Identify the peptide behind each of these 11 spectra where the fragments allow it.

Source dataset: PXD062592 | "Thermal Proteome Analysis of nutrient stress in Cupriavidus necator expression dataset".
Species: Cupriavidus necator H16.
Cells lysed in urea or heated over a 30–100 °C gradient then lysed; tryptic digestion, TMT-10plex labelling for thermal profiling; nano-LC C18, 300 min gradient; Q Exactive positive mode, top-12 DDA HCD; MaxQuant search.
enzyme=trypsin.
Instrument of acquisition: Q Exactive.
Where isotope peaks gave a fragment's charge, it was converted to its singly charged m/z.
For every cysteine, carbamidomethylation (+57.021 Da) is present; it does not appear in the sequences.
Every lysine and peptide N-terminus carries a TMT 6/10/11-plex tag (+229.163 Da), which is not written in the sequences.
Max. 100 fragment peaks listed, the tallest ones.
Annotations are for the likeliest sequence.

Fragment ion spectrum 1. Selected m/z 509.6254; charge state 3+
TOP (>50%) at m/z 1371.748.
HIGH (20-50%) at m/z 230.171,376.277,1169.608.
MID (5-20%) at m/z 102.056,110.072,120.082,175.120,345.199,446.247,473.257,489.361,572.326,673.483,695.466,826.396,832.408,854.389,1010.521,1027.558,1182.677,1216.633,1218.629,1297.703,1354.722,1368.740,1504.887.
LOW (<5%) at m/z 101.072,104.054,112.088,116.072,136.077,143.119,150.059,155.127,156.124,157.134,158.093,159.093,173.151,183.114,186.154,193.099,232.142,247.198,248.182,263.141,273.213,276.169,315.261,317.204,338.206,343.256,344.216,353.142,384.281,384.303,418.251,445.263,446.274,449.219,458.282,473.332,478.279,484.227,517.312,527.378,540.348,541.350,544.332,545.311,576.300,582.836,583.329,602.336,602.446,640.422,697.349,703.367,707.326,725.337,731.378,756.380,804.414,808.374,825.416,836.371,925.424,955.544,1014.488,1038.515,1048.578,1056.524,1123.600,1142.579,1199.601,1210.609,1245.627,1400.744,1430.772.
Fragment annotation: 376.277 is y1 +K, 489.361 is y2 +L, 602.446 is y3 +L, 673.483 is y4 +A, 955.544 is y6 +ME(na), 478.279 is y6++, 1182.677 is y8 +QV, 345.199 is b1 +D, 473.257 is b2 +Q, 572.326 is b3 +V, 703.367 is b4 +M, 854.389 is b5 +E(na), 925.424 is b6 +A, 1038.515 is b7 +L, 582.836 is y8-H2O++, 583.329 is y8-NH3++, 317.204 is a1, 445.263 is a2, 544.332 is a3, 826.396 is a5, 1010.521 is a7, 101.072 is immonium Q, 104.054 is immonium M, 230.171 is tag ion
Call: DQVMEALLK, carrying a sodium ion in place of a proton (+21.982 Da) at an undetermined site
Estimated probability: 90%
Source protein: Trigger factor (tig, Q0KBK5); Measured neutral mass: 1525.854 Da

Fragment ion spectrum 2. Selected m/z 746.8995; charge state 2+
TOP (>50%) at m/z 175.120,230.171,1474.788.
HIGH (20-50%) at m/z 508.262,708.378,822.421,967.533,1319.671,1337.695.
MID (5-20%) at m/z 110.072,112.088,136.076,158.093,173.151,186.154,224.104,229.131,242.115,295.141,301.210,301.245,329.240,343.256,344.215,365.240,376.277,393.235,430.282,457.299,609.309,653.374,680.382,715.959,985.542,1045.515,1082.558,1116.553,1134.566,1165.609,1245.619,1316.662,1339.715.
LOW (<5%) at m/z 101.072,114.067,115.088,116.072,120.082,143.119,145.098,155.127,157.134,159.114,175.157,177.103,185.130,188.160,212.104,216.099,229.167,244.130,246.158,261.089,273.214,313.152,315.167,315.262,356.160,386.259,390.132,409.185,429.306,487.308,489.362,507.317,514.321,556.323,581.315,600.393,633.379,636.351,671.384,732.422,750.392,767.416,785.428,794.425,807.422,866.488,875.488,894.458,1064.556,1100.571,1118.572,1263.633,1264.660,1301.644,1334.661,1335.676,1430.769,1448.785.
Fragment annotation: 175.120 is y1 +R, 246.158 is y2 +A, 430.282 is y4 +AL, 671.384 is y6 +P(ox)Q, 785.428 is y7 +N, 985.542 is y9 +TV, 1100.571 is y10 +D, 393.235 is b1 +Y, 508.262 is b2 +D, 609.309 is b3 +T, 708.378 is b4 +V, 822.421 is b5 +N, 1134.566 is b8 +P(ox)QA, 158.093 is y1-NH3, 229.131 is y2-NH3, 967.533 is y9-H2O, 1082.558 is y10-H2O, 1045.515 is b7-H2O, 1116.553 is b8-H2O, 365.240 is a1, 581.315 is a3, 680.382 is a4, 794.425 is a5, 313.152 is internal P(ox)QA, 315.167 is internal TVN, 356.160 is internal NP(ox)Q, 101.072 is immonium Q, 112.088 is immonium R-NH3, 136.076 is immonium Y, 230.171 is tag ion
Call: YDTVNP(ox)QALAR
Estimated probability: 70%
Measured neutral mass: 1491.784 Da

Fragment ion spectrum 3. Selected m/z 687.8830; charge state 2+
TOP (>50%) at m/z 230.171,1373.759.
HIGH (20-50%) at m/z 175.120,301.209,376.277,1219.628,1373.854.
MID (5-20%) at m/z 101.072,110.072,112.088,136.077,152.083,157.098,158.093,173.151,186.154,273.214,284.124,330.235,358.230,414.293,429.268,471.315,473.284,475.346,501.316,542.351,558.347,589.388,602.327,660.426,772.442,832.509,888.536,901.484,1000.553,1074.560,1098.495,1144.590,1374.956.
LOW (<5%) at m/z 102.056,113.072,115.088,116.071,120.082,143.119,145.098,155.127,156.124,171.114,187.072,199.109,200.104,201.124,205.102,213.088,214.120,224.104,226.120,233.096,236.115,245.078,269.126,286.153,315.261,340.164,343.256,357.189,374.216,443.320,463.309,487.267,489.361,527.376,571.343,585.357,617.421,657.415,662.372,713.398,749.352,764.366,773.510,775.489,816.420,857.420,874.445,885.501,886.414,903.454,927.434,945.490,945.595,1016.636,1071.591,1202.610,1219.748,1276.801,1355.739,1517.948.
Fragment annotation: 175.120 is y1 +R, 374.216 is y3 +AQ, 473.284 is y4 +V, 602.327 is y5 +E, 816.420 is y7 +VD, 903.454 is y8 +S, 301.209 is b1 +A, 358.230 is b2 +G, 471.315 is b3 +L, 558.347 is b4 +S, 657.415 is b5 +V, 772.442 is b6 +D, 901.484 is b7 +E, 1000.553 is b8 +V, 1071.591 is b9 +A, 158.093 is y1-NH3, 286.153 is y2-NH3, 357.189 is y3-NH3, 273.214 is a1, 330.235 is a2, 443.320 is a3, 1373.759 is prec, 101.072 is immonium Q, 102.056 is immonium E, 112.088 is immonium R-NH3, 230.171 is tag ion
Call: AGLSVDEVAQR selected as M+1
Estimated probability: 99%
Modified residues: only the fixed ones; Formula: C55[13C]4H101N16[15N]O20; Matched intensity: 49%; Source protein: Dehydrogenase with different specificities (Related to short-chain alcohol dehydrogenases) (H16_A0931, Q0KD44); Measured neutral mass: 1373.751 Da (M+1 peak)

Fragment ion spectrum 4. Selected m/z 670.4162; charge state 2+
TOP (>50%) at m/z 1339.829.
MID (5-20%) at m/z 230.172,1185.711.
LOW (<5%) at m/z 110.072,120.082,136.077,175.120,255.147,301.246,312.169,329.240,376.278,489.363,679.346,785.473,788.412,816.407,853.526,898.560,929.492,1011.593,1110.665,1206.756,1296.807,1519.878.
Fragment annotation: 175.120 is y1 +R, 853.526 is y8, 1011.593 is y10 +GT, 329.240 is b1 +V, 785.473 is b6, 898.560 is b7 +I, 255.147 is y2-NH3, 312.169 is y3-NH3, 301.246 is a1, 1339.829 is prec, 230.172 is tag ion
Call: VGTLGQILGPR
Estimated probability: 90%
Modified residues: only the fixed ones; Formula: C57[13C]4H107N16[15N]O16; Matched intensity: 76%; Source protein: Large ribosomal subunit protein uL1 (rplA, Q0K603); Measured neutral mass: 1338.818 Da

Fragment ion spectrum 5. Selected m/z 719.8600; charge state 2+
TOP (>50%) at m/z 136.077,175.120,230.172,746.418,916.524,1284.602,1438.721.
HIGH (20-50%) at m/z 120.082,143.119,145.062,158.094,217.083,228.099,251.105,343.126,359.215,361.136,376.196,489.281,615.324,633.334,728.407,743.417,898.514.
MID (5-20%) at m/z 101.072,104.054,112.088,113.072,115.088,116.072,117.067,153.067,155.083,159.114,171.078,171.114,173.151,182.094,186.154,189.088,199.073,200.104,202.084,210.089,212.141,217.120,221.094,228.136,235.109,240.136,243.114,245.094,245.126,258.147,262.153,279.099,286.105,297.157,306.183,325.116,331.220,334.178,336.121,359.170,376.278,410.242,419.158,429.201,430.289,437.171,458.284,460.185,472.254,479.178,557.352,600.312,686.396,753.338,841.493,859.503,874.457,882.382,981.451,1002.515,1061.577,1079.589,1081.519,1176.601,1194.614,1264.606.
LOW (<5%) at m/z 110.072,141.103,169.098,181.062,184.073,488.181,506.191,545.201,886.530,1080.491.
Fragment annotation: 175.120 is y1 +R, 753.338 is y6, 882.382 is y7 +E, 981.451 is y8 +V, 359.215 is b1 +E, 458.284 is b2 +V, 557.352 is b3 +V, 686.396 is b4 +E, 743.417 is b5 +G, 874.457 is b6 +M, 1002.515 is b7 +Q, 1264.606 is b9 +FD, 158.094 is y1-NH3, 331.220 is a1, 430.289 is a2, 1438.721 is prec, 101.072 is immonium Q, 104.054 is immonium M, 112.088 is immonium R-NH3, 120.082 is immonium F, 230.172 is tag ion
Call: EVVEGMQFDR
Estimated probability: 99%
Modified residues: only the fixed ones; Formula: C59[13C]4H100N15[15N]O20S; Matched intensity: 30%; Source protein: Chaperonin GroEL (groEL, Q0KDR7); Measured neutral mass: 1437.705 Da

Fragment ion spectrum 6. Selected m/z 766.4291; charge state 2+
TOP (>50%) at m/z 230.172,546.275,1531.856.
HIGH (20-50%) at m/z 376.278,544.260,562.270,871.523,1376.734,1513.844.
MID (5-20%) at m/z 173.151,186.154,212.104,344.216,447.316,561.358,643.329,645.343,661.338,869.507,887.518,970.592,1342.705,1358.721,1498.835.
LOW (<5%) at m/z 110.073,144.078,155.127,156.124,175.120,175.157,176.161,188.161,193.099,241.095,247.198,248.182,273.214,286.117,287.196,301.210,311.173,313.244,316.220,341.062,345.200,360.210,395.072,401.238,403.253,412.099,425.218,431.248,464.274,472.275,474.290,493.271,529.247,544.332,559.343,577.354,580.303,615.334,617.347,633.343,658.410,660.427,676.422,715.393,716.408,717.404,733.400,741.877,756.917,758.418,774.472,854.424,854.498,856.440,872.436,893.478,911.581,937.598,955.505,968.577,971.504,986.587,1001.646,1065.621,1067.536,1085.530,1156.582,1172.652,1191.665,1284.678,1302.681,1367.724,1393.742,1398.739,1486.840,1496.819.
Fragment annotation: 376.278 is y1 +K, 447.316 is y2 +A, 561.358 is y3 +N, 660.427 is y4 +V, 774.472 is y5 +N, 887.518 is y6 +P(ox), 986.587 is y7 +V, 344.216 is b1 +N, 431.248 is b2 +S, 546.275 is b3 +D, 645.343 is b4 +V, 872.436 is b6 +P(ox)N, 971.504 is b7 +V, 1156.582 is b9 +NA, 544.332 is y3-NH3, 529.247 is b3-NH3, 854.424 is b6-H2O, 1067.536 is b8-H2O, 316.220 is a1, 403.253 is a2, 617.347 is a4, 1531.856 is prec, 230.172 is tag ion
Call: NSDVP(ox)NVNAK
Estimated probability: 60%
Measured neutral mass: 1530.844 Da

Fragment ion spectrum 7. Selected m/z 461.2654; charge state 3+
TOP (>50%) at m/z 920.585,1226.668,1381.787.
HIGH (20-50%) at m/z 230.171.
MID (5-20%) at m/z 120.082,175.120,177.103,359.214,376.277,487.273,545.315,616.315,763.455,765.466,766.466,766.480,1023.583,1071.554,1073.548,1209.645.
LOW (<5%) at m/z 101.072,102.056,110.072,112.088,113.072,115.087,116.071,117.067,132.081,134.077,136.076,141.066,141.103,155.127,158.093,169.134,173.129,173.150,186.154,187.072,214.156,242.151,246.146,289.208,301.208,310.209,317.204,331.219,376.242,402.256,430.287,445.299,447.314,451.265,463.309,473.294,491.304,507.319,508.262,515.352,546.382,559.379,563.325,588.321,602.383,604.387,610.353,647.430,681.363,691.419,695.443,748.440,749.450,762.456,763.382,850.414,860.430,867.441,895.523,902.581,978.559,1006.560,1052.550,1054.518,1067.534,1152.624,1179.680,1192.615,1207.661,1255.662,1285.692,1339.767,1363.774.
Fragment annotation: 175.120 is y1 +R, 310.209 is y3++ +SK, 766.480 is y4 +F, 895.523 is y5 +E, 1023.583 is y6 +Q, 359.214 is b1 +E, 487.273 is b2 +Q, 616.315 is b3 +E, 763.382 is b4 +F, 850.414 is b5 +S, 158.093 is y1-NH3, 515.352 is y2-NH3, 602.383 is y3-NH3, 301.208 is y3-H2O++, 749.450 is y4-NH3, 1006.560 is y6-NH3, 331.219 is a1, 588.321 is a3, 1381.787 is prec, 101.072 is immonium Q, 102.056 is immonium E, 112.088 is immonium R-NH3, 120.082 is immonium F, 230.171 is tag ion
Call: EQEFSKR
Estimated probability: 99%
Modified residues: only the fixed ones; Formula: C55[13C]8H102N14[15N]2O18; Matched intensity: 41%; Source protein: Hypothetical outer membrane protein (H16_A2046, Q0KA25); Measured neutral mass: 1380.774 Da

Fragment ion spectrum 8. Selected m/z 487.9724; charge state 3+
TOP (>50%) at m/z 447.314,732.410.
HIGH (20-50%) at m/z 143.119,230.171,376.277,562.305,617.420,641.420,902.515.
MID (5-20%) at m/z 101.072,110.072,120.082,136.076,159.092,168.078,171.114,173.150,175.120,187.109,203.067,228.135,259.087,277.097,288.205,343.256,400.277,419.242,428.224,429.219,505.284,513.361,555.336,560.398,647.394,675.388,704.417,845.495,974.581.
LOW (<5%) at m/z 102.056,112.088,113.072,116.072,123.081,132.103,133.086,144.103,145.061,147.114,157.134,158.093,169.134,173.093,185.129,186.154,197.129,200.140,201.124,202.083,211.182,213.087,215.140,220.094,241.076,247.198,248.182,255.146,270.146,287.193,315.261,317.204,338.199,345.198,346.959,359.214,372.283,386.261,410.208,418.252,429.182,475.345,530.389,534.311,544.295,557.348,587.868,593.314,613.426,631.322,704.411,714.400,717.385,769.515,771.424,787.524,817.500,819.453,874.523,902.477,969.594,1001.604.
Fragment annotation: 376.277 is y1 +K, 447.314 is y2 +A, 560.398 is y3 +I, 617.420 is y4 +G, 787.524 is y6 +GL, 317.204 is b1 +S, 418.252 is b2 +T, 505.284 is b3 +S, 562.305 is b4 +G, 675.388 is b5 +I, 732.410 is b6 +G, 845.495 is b7 +L, 902.515 is b8 +G, 544.295 is b4-H2O, 714.400 is b6-H2O, 534.311 is a4, 647.394 is a5, 704.417 is a6, 817.500 is a7, 874.523 is a8, 143.119 is internal GI-CO, 145.061 is internal SG, 157.134 is internal IA-CO, 171.114 is internal GI, 185.129 is internal IA, 228.135 is internal GIG, 230.171 is tag ion
Call: STSGIGLGIAK
Estimated probability: 99%
Modified residues: only the fixed ones; Formula: C59[13C]8H118N14[15N]2O19; Matched intensity: 60%; Source protein: D-beta-hydroxybutyrate dehydrogenase (hbdH1, Q9X6U2); Measured neutral mass: 1460.895 Da

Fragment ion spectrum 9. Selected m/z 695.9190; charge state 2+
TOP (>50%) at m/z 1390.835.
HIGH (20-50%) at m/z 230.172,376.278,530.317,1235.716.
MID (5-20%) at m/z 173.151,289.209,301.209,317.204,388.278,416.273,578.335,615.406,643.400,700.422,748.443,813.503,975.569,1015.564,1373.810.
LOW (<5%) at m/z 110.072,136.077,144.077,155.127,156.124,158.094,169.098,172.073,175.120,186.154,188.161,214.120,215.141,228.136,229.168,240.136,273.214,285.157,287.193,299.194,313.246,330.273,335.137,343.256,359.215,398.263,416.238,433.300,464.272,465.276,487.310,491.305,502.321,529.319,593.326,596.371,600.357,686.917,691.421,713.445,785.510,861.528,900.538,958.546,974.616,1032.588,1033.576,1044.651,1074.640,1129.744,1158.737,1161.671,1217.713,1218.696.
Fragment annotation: 376.278 is y1 +K, 491.305 is y2 +D, 578.335 is y3 +S, 691.421 is y4 +I, 748.443 is y5 +G, 861.528 is y6 +I, 975.569 is y7 +N, 1074.640 is y8 +V, 317.204 is b1 +S, 416.273 is b2 +V, 530.317 is b3 +N, 643.400 is b4 +I, 700.422 is b5 +G, 813.503 is b6 +I, 900.538 is b7 +S, 1015.564 is b8 +D, 958.546 is y7-NH3, 398.263 is b2-H2O, 289.209 is a1, 388.278 is a2, 502.321 is a3, 615.406 is a4, 785.510 is a6, 686.917 is prec-H2O++, 1390.835 is prec, 285.157 is internal NIG, 230.172 is tag ion
Call: SVNIGISDK
Estimated probability: 99%
Modified residues: only the fixed ones; Formula: C55[13C]8H109N13[15N]2O19; Matched intensity: 71%; Source protein: DNA starvation/stationary phase protection protein (H16_A3108, Q0K738); Measured neutral mass: 1389.823 Da

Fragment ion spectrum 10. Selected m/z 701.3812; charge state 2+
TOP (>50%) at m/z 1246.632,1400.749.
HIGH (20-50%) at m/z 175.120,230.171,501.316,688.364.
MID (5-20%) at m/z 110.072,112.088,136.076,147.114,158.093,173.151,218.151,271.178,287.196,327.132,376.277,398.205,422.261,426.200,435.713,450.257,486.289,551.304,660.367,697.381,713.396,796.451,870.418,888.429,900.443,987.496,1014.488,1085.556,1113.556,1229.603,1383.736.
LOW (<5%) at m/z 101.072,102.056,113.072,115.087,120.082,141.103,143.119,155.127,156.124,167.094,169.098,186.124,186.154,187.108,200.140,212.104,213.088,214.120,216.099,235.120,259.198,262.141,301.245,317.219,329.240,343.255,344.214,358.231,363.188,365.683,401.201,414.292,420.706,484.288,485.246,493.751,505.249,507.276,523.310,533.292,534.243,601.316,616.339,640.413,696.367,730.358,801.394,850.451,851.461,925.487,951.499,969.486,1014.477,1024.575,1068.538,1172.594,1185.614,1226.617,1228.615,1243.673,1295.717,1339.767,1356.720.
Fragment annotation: 175.120 is y1 +R, 501.316 is y4 +NVL, 616.339 is y5 +D, 713.396 is y6 +P, 850.451 is y7 +H, 951.499 is y8 +T, 287.196 is b1 +G, 450.257 is b2 +Y, 551.304 is b3 +T, 688.364 is b4 +H, 900.443 is b6 +PD, 1014.488 is b7 +N, 1113.556 is b8 +V, 158.093 is y1-NH3, 271.178 is y2-NH3, 484.288 is y4-NH3, 696.367 is y6-NH3, 533.292 is b3-H2O, 259.198 is a1, 422.261 is a2, 523.310 is a3, 660.367 is a4, 1085.556 is a8, 1400.749 is prec, 327.132 is internal PDN, 426.200 is internal PDNV, 110.072 is immonium H, 112.088 is immonium R-NH3, 136.076 is immonium Y, 230.171 is tag ion, 851.461 is y7 isotope
Call: GYTHPDNVLR selected as M+1
Estimated probability: 99%
Modified residues: only the fixed ones; Formula: C59[13C]4H98N17[15N]O18; Matched intensity: 58%; Source protein: Fumarate hydratase class I (fumA, Q0K8Q6); Measured neutral mass: 1400.748 Da (M+1 peak)

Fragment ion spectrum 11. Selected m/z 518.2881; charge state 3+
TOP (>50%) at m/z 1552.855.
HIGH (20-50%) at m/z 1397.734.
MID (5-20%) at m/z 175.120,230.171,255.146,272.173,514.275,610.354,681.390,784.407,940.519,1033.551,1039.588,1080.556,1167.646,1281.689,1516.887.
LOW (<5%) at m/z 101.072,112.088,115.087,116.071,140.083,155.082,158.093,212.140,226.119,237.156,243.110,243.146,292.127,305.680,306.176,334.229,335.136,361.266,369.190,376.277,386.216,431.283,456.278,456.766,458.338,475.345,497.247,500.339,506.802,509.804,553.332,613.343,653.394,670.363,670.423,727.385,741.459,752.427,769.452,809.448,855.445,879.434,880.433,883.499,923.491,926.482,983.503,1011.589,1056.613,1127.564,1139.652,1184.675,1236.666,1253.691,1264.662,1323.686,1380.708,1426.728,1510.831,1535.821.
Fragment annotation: 175.120 is y1 +R, 272.173 is y2 +P, 386.216 is y3 +N, 514.275 is y4 +Q, 613.343 is y5 +V, 670.363 is y6 +G, 727.385 is y7 +G, 784.407 is y8 +G, 855.445 is y9 +A, 926.482 is y10 +A, 983.503 is y11 +G, 1080.556 is y12 +P, 1236.666 is y13 +R, 237.156 is b2++ +SR, 769.452 is b6, 883.499 is b8 +GG, 940.519 is b9 +G, 1039.588 is b10 +V, 1167.646 is b11 +Q, 1281.689 is b12 +N, 158.093 is y1-NH3, 255.146 is y2-NH3, 369.190 is y3-NH3, 497.247 is y4-NH3, 456.278 is b2-NH3, 553.332 is b3-NH3, 610.354 is b4-NH3, 305.680 is b4-NH3++, 681.390 is b5-NH3, 752.427 is b6-NH3, 809.448 is b7-NH3, 923.491 is b9-NH3, 1264.662 is b12-NH3, 741.459 is a6, 1011.589 is a10, 1139.652 is a11, 1253.691 is a12, 1552.855 is prec, 155.082 is internal PG, 226.119 is internal PGA, 243.110 is internal QN, 101.072 is immonium Q, 112.088 is immonium R-NH3, 230.171 is tag ion
Call: SRPGAAGGGVQNPR
Estimated probability: 99%
Modified residues: only the fixed ones; Formula: C61[13C]4H110N23[15N]O20; Matched intensity: 75%; Source protein: DUF3300 domain-containing protein (H16_B2076, Q0JZG6); Measured neutral mass: 1551.842 Da